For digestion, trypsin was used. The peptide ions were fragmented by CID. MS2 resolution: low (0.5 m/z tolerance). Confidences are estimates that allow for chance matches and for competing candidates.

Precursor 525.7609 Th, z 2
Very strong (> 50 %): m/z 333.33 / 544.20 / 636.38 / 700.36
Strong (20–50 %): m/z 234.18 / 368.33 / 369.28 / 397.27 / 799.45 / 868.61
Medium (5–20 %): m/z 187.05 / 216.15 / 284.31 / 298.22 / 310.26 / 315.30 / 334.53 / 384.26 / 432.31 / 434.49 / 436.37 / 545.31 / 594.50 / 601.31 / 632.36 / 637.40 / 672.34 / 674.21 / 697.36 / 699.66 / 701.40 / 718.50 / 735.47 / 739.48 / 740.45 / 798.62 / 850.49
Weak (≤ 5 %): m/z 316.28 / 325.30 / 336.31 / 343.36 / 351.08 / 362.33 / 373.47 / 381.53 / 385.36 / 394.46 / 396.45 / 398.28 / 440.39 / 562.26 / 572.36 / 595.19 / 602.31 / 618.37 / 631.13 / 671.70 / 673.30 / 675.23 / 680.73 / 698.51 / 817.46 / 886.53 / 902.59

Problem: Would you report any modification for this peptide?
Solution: Yes, it carries oxidation on M5.

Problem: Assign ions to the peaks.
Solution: y_2 = 234.18, y_3 = 333.33, y_4 = 432.31, y_6 = 636.38, y_7 = 735.47, y_7++ = 368.33, y_8 = 850.49, b_5 = 562.26, b_8 = 817.46, y_2-H2O = 216.15, y_3-H2O = 315.30, y_6-H2O = 618.37, b_3-H2O = 298.22, b_4-H2O = 397.27, b_5-H2O = 544.20, b_6-H2O = 601.31, b_7-H2O = 700.36, b_8-H2O = 799.45, b_9-H2O = 886.53, b_4-H2O isotope = 398.28, b_5-H2O isotope = 545.31, b_6-H2O isotope = 602.31, y_6 isotope = 637.40, b_7-H2O isotope = 701.40

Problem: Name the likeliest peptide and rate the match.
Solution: EADVM[+15.9949]GVVSK 0.99

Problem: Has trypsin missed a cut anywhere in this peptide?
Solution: There are none.

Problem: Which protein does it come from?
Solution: Co-chaperonin GroES (groES, A0A1Z3N4Z0, Bdellovibrio bacteriovorus), residues 205 to 214.

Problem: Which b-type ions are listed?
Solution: b5 and b8.

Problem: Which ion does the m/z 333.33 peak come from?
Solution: Ion y_3 is the peak at m/z 333.33: the last 3 residues (VSK), charge 1+.